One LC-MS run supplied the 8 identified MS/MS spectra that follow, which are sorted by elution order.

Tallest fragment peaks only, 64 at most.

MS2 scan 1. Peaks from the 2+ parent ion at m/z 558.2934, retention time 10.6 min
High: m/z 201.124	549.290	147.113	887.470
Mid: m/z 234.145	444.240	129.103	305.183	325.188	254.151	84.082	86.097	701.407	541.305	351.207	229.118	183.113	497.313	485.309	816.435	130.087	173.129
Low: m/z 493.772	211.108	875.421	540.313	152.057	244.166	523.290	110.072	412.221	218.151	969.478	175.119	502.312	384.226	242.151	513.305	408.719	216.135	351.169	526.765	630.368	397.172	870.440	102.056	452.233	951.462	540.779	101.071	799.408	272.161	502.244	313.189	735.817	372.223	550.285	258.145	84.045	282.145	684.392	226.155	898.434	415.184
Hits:
* EVADAQRQAK (0.99)
Elemental formula: C45H78N16O17; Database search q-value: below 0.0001; From protein: Cingulin (Cgn, P59242)
Assignments: 147.113 (y1 +K), 218.151 (y2 +A), 502.312 (y4 +RQ), 630.368 (y5 +Q), 701.407 (y6 +A), 351.207 (y6^2+), 816.435 (y7 +D), 408.719 (y7^2+), 887.470 (y8 +A), 444.240 (y8^2+), 493.772 (y9^2+ +V), 229.118 (b2 +EV), 415.184 (b4 +AD), 898.434 (b8), 969.478 (b9 +A), 129.103 (y1-H2O), 130.087 (y1-NH3), 799.408 (y7-NH3), 870.440 (y8-NH3), 211.108 (b2-H2O), 282.145 (b3-H2O), 397.172 (b4-H2O), 951.462 (b9-H2O), 102.056 (a1), 201.124 (a2), 272.161 (a3), 549.290 (p-H2O^2+), 84.045 (E-H2O immonium), 84.082 (K-NH3 immonium), 101.071 (Q immonium)

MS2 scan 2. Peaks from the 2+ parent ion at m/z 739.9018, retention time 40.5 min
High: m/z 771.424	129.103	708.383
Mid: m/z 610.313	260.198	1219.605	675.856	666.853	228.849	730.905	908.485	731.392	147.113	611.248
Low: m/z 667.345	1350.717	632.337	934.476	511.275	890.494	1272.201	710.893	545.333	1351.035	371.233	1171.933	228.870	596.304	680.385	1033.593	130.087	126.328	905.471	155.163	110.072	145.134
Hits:
* KSGAQVHPEGVELK (0.99)
Elemental formula: C64H107N19O21; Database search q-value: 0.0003; From protein: Guanine nucleotide-exchange factor SEC12 (Preb, Q9WUQ2)
Assignments: 147.113 (y1 +K), 260.198 (y2 +L), 545.333 (y5 +GVE), 771.424 (y7 +PE), 908.485 (y8 +H), 632.337 (y12^2+), 1350.717 (y13 +S), 675.856 (y13^2+), 708.383 (b7), 934.476 (b9 +PE), 1219.605 (b12 +GVE), 610.313 (b12^2+), 666.853 (b13^2+ +L), 129.103 (y1-H2O), 130.087 (y1-NH3), 371.233 (y3-H2O), 667.345 (y13-NH3^2+), 680.385 (a7), 730.905 (p-H2O^2+), 731.392 (p-NH3^2+), 110.072 (H immonium)

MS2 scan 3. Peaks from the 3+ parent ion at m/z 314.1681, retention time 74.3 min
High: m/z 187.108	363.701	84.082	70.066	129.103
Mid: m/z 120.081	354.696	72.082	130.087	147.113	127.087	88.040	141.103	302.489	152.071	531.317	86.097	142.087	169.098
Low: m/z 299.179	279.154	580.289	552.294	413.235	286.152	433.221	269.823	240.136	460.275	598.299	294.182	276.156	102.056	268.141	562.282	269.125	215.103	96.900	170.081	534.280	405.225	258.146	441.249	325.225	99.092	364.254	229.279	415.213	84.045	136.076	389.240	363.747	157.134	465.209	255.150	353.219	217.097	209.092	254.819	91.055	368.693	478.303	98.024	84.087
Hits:
* DVERFFK (0.99)
Elemental formula: C44H65N11O12; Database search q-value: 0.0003
Assignments: 147.113 (y1 +K), 294.182 (y2 +F), 441.249 (y3 +F), 299.179 (y4^2+ +R), 363.701 (y5^2+ +E), 413.235 (y6^2+ +V), 215.103 (b2 +DV), 129.103 (y1-H2O), 130.087 (y1-NH3), 354.696 (y5-H2O^2+), 88.040 (a1), 187.108 (a2), 268.141 (internal-ER-H2O), 286.152 (internal-ER), 433.221 (internal-ERF), 580.289 (internal-ERFF), 72.082 (V immonium), 84.045 (E-H2O immonium), 84.082 (K-NH3 immonium), 102.056 (E immonium), 120.081 (F immonium)

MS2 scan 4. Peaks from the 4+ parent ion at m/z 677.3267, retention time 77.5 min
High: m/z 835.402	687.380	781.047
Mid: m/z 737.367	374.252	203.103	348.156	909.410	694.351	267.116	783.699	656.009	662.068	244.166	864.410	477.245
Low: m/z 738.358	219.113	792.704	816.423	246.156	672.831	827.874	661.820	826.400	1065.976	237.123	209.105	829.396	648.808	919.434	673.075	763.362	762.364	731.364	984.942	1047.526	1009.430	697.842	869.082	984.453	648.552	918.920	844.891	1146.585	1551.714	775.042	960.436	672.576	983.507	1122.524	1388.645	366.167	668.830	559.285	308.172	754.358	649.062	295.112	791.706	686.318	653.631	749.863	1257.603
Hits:
* TTYMEDGQIRSIAATDHEPTDARK (0.90)
Elemental formula: C112H180N34O42S; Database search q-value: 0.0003; From protein: Glutamyl aminopeptidase (Enpep, P16406)
Assignments: 374.252 (y3 +ARK), 687.380 (y6 +PTD), 816.423 (y7 +E), 477.245 (y8^2+ +H), 983.507 (y18^2+), 656.009 (y18^3+), 694.351 (y19^3+ +D), 737.367 (y20^3+ +E), 781.047 (y21^3+ +M), 835.402 (y22^3+ +Y), 869.082 (y23^3+ +T), 203.103 (b2 +TT), 366.167 (b3 +Y), 348.156 (b3-H2O), 672.831 (p-H2O^4+), 673.075 (p-NH3^4+), 267.116 (internal-YM-CO), 295.112 (internal-YM)

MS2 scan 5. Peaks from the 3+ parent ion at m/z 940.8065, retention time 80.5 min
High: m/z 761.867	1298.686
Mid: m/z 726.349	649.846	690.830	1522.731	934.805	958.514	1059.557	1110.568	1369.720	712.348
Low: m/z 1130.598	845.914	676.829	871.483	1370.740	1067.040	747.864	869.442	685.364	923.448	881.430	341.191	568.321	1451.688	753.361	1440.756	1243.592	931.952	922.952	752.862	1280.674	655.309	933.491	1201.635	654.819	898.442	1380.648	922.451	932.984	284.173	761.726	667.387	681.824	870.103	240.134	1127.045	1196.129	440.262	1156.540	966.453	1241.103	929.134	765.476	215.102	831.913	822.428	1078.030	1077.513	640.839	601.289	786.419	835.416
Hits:
* VDSEGISPNRTSHAAPAATSGFVGAVGHK (0.99)
Elemental formula: C120H190N38O41; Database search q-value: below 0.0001; From protein: Peroxisomal multifunctional enzyme type 2 (Hsd17b4, P51660)
Assignments: 284.173 (y2 +HK), 341.191 (y3 +G), 440.262 (y4 +V), 568.321 (y6 +GA), 667.387 (y7 +V), 871.483 (y9 +GF), 958.514 (y10 +S), 1059.557 (y11 +T), 1130.598 (y12 +A), 1201.635 (y13 +A), 1298.686 (y14 +P), 649.846 (y14^2+), 1369.720 (y15 +A), 685.364 (y15^2+), 1440.756 (y16 +A), 1067.040 (y22^2+), 1110.568 (y23^2+ +S), 869.442 (y27^3+), 215.102 (b2 +VD), 601.289 (b6), 1243.592 (b12), 1380.648 (b13 +H), 690.830 (b13^2+), 1451.688 (b14 +A), 726.349 (b14^2+), 1522.731 (b15 +A), 761.867 (b15^2+), 845.914 (b17^2+ +PA), 881.430 (b18^2+ +A), 931.952 (b19^2+ +T), 1077.513 (b22^2+ +SGF), 1127.045 (b23^2+ +V), 1280.674 (y14-H2O), 640.839 (y14-H2O^2+), 681.824 (b13-H2O^2+), 752.862 (b15-H2O^2+), 753.361 (b15-NH3^2+), 922.952 (b19-H2O^2+), 923.448 (b19-NH3^2+), 966.453 (b20-H2O^2+), 934.805 (p-H2O^3+), 240.134 (internal-AAP)

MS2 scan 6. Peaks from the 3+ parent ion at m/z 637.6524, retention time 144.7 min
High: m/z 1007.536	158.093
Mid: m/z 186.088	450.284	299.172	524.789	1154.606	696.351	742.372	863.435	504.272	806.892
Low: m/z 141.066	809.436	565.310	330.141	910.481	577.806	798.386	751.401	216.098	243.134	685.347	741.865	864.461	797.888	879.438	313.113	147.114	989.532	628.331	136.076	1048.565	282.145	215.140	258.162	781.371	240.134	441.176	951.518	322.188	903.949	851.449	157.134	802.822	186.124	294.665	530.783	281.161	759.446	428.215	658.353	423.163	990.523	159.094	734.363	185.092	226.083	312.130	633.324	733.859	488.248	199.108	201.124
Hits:
* NALENSQFPTIMDFRK (0.99)
Elemental formula: C84H131N23O26S; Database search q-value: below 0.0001; From protein: Apolipoprotein B-100 (Apob, E9Q414)
Assignments: 147.114 (y1 +K), 450.284 (y3 +FR), 565.310 (y4 +D), 696.351 (y5 +M), 809.436 (y6 +I), 910.481 (y7 +T), 1007.536 (y8 +P), 504.272 (y8^2+), 1154.606 (y9 +F), 577.806 (y9^2+), 685.347 (y11^2+ +SQ), 742.372 (y12^2+ +N), 806.892 (y13^2+ +E), 863.435 (y14^2+ +L), 186.088 (b2 +NA), 299.172 (b3 +L), 428.215 (b4 +E), 989.532 (y8-H2O), 633.324 (y10-NH3^2+), 733.859 (y12-NH3^2+), 797.888 (y13-H2O^2+), 798.386 (y13-NH3^2+), 281.161 (b3-H2O), 282.145 (b3-NH3), 158.093 (a2), 199.108 (internal-PT), 215.140 (internal-TI), 216.098 (internal-SQ), 243.134 (internal-LE), 312.130 (internal-NSQ-H2O), 330.141 (internal-NSQ), 159.094 (a2 iso1), 734.363 (y12-NH3^2+ iso1)

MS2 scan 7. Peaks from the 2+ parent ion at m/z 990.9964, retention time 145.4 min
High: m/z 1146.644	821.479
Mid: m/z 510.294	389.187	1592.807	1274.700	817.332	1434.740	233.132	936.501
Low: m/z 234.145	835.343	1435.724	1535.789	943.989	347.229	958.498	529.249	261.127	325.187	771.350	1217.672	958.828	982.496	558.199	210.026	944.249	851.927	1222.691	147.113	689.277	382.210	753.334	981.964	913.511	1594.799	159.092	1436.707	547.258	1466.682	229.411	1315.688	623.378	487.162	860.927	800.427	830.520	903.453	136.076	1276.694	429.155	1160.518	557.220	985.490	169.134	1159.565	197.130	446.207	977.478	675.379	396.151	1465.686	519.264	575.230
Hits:
* M[Oxidation]LQGTC[Carbamidomethyl]GAPIDPTIYLSK (0.99)
Elemental formula: C86H141N21O28S2; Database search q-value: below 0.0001; From protein: Cytochrome P450 2A12 (Cyp2a12, P56593)
Assignments: 147.113 (y1 +K), 234.145 (y2 +S), 347.229 (y3 +L), 510.294 (y4 +Y), 623.378 (y5 +I), 821.479 (y7 +PT), 936.501 (y8 +D), 1146.644 (y10 +PI), 1217.672 (y11 +A), 1274.700 (y12 +G), 1434.740 (y13 +C[Carbamidomethyl]), 1535.789 (y14 +T), 1592.807 (y15 +G), 860.927 (y16^2+ +Q), 261.127 (b2 +M[Oxidation]L), 389.187 (b3 +Q), 446.207 (b4 +G), 547.258 (b5 +T), 835.343 (b8 +C[Carbamidomethyl]GA), 1160.518 (b11 +PID), 851.927 (y16-H2O^2+), 197.130 (b2-CH4SO), 325.187 (b3-CH4SO), 382.210 (b4-CH4SO), 529.249 (b5-H2O), 689.277 (b6-H2O), 771.350 (b8-CH4SO), 817.332 (b8-H2O), 233.132 (a2), 519.264 (a5), 982.496 (p-NH3^2+), 136.076 (Y immonium)

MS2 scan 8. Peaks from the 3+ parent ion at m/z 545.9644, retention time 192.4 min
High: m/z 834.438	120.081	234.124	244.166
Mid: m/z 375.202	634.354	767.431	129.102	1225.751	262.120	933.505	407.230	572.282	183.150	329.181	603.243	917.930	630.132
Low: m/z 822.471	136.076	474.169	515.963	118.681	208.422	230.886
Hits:
* NFISQIVAENLYPK (0.99)
Elemental formula: C76H118N18O22; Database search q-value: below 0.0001; From protein: Torsin-1B (Tor1b, Q9ER41)
Assignments: 244.166 (y2 +PK), 407.230 (y3 +Y), 634.354 (y5 +NL), 834.438 (y7 +AE), 933.505 (y8 +V), 262.120 (b2 +NF), 375.202 (b3 +I), 129.102 (y1-H2O), 572.282 (b5-H2O), 234.124 (a2), 329.181 (internal-ISQ), 120.081 (F immonium), 136.076 (Y immonium)

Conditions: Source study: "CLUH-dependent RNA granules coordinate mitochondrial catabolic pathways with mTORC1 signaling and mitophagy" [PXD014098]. Taxon: Mus musculus. The study asks how the mRNA-binding protein CLUH organises mitochondrial metabolism in liver cells in response to nutrients. Label-free proteomics compared primary hepatocytes from liver-specific Cluh knockout mice and wild-type littermates, under basal glucose-rich medium and after 2 h of HBSS starvation. Protein digestion was performed with trypsin. The fragmentation method was HCD, and the measurements were made on Q Exactive.